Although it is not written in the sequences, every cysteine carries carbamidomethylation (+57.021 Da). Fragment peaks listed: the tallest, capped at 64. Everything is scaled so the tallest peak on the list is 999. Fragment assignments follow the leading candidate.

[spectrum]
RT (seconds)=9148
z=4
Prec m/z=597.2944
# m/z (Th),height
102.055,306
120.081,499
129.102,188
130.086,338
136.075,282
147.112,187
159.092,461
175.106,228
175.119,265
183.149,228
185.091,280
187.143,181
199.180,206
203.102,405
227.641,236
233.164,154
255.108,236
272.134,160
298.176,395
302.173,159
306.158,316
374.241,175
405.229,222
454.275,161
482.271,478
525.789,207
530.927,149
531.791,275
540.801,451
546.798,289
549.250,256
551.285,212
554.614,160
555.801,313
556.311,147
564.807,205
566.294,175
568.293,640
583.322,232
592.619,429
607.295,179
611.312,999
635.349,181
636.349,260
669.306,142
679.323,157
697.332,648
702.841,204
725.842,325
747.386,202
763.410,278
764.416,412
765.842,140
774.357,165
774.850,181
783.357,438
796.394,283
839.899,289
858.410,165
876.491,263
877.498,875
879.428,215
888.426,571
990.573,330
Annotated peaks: nothing assigned
Peptide: not identified

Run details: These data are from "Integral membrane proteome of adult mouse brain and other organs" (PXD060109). organism=Mus musculus. Proteins were subjected to digestion with trypsin.